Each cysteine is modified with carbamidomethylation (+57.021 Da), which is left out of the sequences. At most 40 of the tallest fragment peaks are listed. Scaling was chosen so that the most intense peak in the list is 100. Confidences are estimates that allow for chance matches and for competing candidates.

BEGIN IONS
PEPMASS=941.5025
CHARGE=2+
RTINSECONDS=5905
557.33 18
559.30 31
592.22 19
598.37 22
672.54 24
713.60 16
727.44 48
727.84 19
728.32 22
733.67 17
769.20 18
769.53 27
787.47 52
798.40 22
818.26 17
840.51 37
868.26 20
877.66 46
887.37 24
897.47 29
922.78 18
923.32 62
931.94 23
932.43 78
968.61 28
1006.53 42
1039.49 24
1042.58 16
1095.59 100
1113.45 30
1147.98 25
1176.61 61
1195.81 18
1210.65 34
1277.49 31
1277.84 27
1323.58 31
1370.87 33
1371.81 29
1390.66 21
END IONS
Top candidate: FLGAAVLDPSAAPDPTLAR (strong, 90%)
Modified residues: none
Chemical formula: C85H136N22O26
Matched intensity: 40%
Backbone bonds with an ion: 7 of 18
Source protein: WW domain-containing protein (AB1Y20_023144, A0AB34JDW2)
Position in protein: 923-941
What each peak is:
- y11, 1095.59
- p-H2O²⁺, 932.43
- b8, 787.47
- y8, 840.51
- y12, 1210.65
- b6, 559.30
- y13, 1323.58
- b12, 1113.45
- y7 or b8-H2O, 769.53
- y6 or b7, 672.54
- y18²⁺, 868.26
- y5, 557.33
- b11, 1042.58

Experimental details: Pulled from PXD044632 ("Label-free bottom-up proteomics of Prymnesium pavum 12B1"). Biological source: Prymnesium parvum. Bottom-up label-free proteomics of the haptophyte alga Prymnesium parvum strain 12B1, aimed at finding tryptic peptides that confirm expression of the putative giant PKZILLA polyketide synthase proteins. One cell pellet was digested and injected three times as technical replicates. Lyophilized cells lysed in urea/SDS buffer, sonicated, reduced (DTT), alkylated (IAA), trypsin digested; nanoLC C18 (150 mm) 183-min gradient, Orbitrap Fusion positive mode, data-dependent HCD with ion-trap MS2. Protein cleavage by trypsin. Spectra were acquired by CID fragmentation; the instrument was Orbitrap Fusion. Fragment m/z values are accurate only to about 0.5.